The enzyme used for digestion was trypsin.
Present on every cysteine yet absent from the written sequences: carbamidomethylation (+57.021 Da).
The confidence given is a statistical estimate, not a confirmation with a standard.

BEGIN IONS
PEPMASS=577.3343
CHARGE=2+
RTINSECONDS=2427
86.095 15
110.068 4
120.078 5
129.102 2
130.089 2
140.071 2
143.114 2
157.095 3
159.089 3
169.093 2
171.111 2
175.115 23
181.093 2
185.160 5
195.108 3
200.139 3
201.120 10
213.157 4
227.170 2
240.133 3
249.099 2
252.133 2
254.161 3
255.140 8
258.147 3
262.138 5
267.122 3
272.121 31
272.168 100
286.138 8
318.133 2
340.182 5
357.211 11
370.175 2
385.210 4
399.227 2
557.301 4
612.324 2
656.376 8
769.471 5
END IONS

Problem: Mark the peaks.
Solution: y1 (175.12), y2 (272.17), y5 (557.30), y6 (656.38), y7 (769.47), b2 (157.10), b3 (272.12), b4 (385.21), y2-H2O (254.16), y2-NH3 (255.14), y3-NH3 (370.18), a2 (129.10), a4 (357.21), internal VA-CO (143.11), internal VA (171.11), internal IV-CO (185.16), internal IV (213.16), internal II (227.17), internal GDI (286.14), internal GDII (399.23), imm L/I (86.10)

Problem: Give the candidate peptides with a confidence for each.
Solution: VGDIIVAVDPR
Confidence: 0.99
Competing matches: nothing close

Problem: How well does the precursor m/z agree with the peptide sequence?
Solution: The calculated m/z is 577.3324, so the error is +3.3 ppm.

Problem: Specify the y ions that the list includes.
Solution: y1, y2, y5, y6 and y7.